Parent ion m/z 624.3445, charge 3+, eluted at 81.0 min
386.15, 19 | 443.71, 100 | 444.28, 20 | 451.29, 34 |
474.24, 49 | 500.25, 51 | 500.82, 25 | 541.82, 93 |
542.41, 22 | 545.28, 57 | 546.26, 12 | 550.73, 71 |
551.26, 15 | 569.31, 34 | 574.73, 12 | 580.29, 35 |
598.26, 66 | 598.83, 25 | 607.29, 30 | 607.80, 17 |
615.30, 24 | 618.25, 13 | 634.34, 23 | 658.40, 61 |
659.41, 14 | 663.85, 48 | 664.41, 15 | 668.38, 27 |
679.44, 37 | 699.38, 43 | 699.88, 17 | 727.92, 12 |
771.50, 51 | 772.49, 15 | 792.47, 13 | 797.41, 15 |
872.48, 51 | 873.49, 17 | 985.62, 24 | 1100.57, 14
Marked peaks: 474.24 = y4, 545.28 = y5, 658.40 = y6, 771.50 = y7, 872.48 = y8, 985.62 = y9, 634.34 = b3, 443.71 = b5^2, 500.25 = b6^2, 607.29 = b8^2, 663.85 = b9^2, 699.38 = b10^2, 727.92 = b11^2, 386.15 = y7^2 or b4^2, 541.82 = b7-18^2 or y10-18^2, 550.73 = y10^2 or b7^2, 1100.57 = b7 or y10, 546.26 = y5+i, 659.41 = y6+i, 772.49 = y7+i, 873.49 = y8+i
Rank 1: [TMTpro]-EAEHDLTLLAGLER
Probability: 99%
Modifications: a TMTpro tag on the N-terminus | Mass error: -0.2 ppm | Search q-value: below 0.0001 | Protein: Dihydropteroate synthase (KY5_4458c, A0A291QD86)

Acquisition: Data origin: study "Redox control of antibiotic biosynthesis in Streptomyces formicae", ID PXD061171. Source organism: Streptomyces formicae. The sample: material: whole-cell biomass; medium: SFM agar; time: 5 days growth. The proteins were cleaved with trypsin. Instrument: Orbitrap Eclipse (fragmentation by CID). Fragments were measured at unit resolution, so match them within 0.5 m/z.